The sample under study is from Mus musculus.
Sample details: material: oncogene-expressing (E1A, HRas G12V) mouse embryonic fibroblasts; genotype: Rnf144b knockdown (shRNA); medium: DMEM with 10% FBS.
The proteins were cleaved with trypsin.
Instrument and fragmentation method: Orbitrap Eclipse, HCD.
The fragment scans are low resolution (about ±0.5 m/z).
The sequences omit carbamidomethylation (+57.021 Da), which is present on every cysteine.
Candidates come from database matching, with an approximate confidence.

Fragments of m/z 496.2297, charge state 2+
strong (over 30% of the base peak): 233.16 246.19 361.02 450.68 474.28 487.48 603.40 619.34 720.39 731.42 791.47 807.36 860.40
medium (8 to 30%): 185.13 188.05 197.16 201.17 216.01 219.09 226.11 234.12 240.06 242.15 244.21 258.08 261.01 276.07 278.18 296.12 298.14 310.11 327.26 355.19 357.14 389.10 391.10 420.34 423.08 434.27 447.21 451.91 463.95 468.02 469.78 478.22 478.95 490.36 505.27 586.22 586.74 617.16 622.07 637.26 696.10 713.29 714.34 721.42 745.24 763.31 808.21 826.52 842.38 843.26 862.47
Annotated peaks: y2 +AR (246.19), y4 +LD (474.28), y5 +E (603.40), y6 +Q (731.42), y7 +E (860.40), b2 +ME (261.01), b3 +Q (389.10), y6-NH3 (714.34), y7-H2O (842.38), a2 (233.16), a3 or y3 (361.02), prec-H2O^2 (487.48)
Candidate sequences:
- MEQELDAR (99%)
Calculated monoisotopic mass: 990.4440 Da; Precursor error: +0.8 ppm; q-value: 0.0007; From protein: Golgin subfamily A member 1 (Golga1, Q9CW79); Protein positions: 198-205; Taxon: Mus musculus